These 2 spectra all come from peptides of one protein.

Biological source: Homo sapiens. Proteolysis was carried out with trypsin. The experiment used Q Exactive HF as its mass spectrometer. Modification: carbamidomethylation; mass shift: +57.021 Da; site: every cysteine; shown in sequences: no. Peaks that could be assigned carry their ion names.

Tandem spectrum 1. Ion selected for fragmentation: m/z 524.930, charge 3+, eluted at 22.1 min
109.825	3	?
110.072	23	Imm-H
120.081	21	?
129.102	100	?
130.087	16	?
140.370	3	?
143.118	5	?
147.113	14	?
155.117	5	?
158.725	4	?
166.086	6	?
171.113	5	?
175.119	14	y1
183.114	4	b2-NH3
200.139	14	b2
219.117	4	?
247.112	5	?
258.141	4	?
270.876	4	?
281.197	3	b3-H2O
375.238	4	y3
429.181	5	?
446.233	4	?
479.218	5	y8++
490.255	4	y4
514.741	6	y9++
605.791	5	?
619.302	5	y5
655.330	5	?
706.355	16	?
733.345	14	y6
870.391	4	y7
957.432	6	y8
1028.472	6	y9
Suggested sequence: AKVM(ox)VASHNEDTVR (0.99)

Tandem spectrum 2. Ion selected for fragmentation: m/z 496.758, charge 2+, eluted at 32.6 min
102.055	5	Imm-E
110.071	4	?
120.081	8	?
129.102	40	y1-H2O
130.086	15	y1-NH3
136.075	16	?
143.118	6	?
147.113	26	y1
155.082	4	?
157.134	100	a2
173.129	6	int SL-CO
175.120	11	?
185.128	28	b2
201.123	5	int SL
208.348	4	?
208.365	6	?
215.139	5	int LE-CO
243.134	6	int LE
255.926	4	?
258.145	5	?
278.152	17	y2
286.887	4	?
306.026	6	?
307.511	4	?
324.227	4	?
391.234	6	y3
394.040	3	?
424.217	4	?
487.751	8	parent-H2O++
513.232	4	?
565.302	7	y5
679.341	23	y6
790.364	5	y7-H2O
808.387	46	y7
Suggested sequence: ALENSSLMK (0.99)

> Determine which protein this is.
Proline dehydrogenase 1, mitochondrial (PRODH, O43272).

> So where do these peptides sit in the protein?
AKVMVASHNEDTVR (491-504), ALENSSLMK (565-573).

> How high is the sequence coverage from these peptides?
The peptides cover 23 of the 600 residues, i.e. 4%.